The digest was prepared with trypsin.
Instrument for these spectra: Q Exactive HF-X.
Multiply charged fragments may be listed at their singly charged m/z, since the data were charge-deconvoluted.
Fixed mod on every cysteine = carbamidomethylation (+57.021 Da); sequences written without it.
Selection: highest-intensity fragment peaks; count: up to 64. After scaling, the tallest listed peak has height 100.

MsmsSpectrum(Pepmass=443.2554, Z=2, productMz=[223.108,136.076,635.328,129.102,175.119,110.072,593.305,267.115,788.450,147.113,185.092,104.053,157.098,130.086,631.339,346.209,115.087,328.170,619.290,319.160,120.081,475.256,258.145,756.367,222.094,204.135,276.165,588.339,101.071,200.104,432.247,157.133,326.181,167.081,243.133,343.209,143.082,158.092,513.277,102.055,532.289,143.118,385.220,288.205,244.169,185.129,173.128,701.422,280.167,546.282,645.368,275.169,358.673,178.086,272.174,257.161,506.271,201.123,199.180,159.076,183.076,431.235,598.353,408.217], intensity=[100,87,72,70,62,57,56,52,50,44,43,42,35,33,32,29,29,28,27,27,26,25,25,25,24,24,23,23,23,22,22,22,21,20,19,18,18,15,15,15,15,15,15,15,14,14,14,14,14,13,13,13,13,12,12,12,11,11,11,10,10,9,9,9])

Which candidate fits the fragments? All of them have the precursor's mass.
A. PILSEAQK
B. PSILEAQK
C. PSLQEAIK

The answer is B.

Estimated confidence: very high
Assigned peaks:
| m/z | ion |
|---|---|
| 147.113 | y1 |
| 275.169 | y2 |
| 346.209 | y3 |
| 475.256 | y4 |
| 588.339 | y5 |
| 701.422 | y6 |
| 788.450 | y7 |
| 185.092 | b2 |
| 129.102 | y1-H2O |
| 130.086 | y1-NH3 |
| 257.161 | y2-H2O |
| 258.145 | y2-NH3 |
| 167.081 | b2-H2O |
| 280.167 | b3-H2O |
| 157.098 | a2 |
| 101.071 | Imm-Q |
| 102.055 | Imm-E |